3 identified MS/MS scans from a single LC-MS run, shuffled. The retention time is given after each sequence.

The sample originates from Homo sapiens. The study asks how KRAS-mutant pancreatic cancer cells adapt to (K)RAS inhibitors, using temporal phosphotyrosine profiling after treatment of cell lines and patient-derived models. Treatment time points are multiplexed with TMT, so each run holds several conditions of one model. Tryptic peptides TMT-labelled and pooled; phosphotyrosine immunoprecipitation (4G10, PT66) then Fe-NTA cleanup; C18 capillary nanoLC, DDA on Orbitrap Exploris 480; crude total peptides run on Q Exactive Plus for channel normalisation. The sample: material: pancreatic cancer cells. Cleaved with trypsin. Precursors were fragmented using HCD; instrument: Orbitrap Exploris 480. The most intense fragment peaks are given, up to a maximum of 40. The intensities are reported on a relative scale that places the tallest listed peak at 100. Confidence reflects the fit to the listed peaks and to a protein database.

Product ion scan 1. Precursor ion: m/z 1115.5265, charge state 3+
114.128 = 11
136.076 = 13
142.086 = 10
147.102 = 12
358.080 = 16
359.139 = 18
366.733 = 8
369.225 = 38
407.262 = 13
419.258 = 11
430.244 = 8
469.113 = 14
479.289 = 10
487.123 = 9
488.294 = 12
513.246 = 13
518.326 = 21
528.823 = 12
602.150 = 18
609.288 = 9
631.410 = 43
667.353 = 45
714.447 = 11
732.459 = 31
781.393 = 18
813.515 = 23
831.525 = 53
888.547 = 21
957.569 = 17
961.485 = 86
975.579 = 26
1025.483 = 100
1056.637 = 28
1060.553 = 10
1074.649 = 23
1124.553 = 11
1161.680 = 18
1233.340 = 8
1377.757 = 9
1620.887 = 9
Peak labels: 369.23 (y3 +PPR); 667.35 (y6 +PNS); 781.39 (y7 +N); 1025.48 (y9 +PM(+15.99)); 513.25 (y9^2); 1124.55 (y10 +V); 419.26 (b1 +(+304.21)-N); 518.33 (b2 +V); 631.41 (b3 +L); 732.46 (b4 +T); 831.53 (b5 +V); 888.55 (b6 +G); 975.58 (b7 +S); 1074.65 (b8 +V); 1161.68 (b9 +S); 1377.76 (b11 +SE); 961.49 (y9-CH4SO); 1060.55 (y10-CH4SO); 714.45 (b4-H2O); 813.52 (b5-H2O); 957.57 (b7-H2O); 1056.64 (b8-H2O); 358.08 (internal-NY(+79.97)); 359.14 (internal-PM(+15.99)N); 469.11 (internal-ENY(+79.97)-H2O); 487.12 (internal-ENY(+79.97)); 602.15 (internal-DENY(+79.97)); 136.08 (imm. Y)
Assignment: (+304.21)-NVLTVGSVSSEELDENY(+79.97)VPM(+15.99)NPNSPPR
Conf.: 0.98
Other contenders: none in contention
Eluted at 98.8 min

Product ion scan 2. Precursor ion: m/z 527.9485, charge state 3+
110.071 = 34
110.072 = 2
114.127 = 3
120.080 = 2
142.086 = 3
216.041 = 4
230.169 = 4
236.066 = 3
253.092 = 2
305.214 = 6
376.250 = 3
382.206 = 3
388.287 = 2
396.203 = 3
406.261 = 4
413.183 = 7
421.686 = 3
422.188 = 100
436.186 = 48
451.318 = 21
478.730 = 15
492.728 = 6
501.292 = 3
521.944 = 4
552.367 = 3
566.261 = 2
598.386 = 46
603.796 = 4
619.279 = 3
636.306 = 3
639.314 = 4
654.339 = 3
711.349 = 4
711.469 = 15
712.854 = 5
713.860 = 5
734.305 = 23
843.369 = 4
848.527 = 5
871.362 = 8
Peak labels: 451.32 (y1 +K(+304.21)); 598.39 (y2 +F); 711.47 (y3 +L); 848.53 (y4 +H); 603.80 (y6^2 +Y(+79.97)D); 376.25 (b1 +(+304.21)-A); 619.28 (b2 +Y(+79.97)); 734.31 (b3 +D); 871.36 (b4 +H); 436.19 (b4^2); 492.73 (b5^2 +L); 566.26 (b6^2 +F); 843.37 (a4); 521.94 (precursor-H2O^3); 253.09 (internal-DH); 110.07 (imm. H); 120.08 (imm. F); 216.04 (imm. Y(ph)); 305.21 (tag ion)
Assignment: (+304.21)-AY(+79.97)DHLFK(+304.21)
Conf.: 0.99
Other contenders: none in contention
Eluted at 66.1 min

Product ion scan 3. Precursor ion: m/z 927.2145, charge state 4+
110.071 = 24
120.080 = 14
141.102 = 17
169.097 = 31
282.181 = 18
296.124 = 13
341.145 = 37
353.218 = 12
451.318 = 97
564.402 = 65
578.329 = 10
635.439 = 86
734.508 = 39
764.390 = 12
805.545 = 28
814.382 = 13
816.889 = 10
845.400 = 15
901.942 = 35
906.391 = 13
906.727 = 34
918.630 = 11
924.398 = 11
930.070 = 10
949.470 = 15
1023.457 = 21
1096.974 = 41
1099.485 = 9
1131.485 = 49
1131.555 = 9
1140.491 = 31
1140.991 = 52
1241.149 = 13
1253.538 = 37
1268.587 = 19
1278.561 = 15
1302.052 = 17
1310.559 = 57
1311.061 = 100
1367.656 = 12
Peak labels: 451.32 (y1 +K(+304.21)); 564.40 (y2 +I); 635.44 (y3 +A); 734.51 (y4 +V); 805.55 (y5 +A); 918.63 (y6 +L); 578.33 (b2 +(+304.21)-C(+57.02)I); 764.39 (b4 +GE); 949.47 (b6 +GQ); 1268.59 (b9 +FGD); 1367.66 (b10 +V); 816.89 (b12^2 +HQ); 845.40 (b13^2 +G); 901.94 (b14^2 +I); 1023.46 (b15^2 +Y(+79.97)); 1096.97 (b16^2 +M(+15.99)); 1140.49 (b17^2 +S); 1253.54 (b19^2 +PE); 1310.56 (b20^2 +N); 1131.49 (b17-H2O^2); 1302.05 (b20-NH3^2); 141.10 (internal-PA-CO); 169.10 (internal-PA); 282.18 (internal-PAL); 341.15 (internal-PEN); 353.22 (internal-PALA); 110.07 (imm. H); 120.08 (imm. F); 1140.99 (b17^2 M+1); 1311.06 (b20^2 M+1)
Assignment: (+304.21)-C(+57.02)IGEGQFGDVHQGIY(+79.97)M(+15.99)SPENPALAVAIK(+304.21)
Conf.: 0.99
Other contenders: none in contention
Eluted at 111.2 min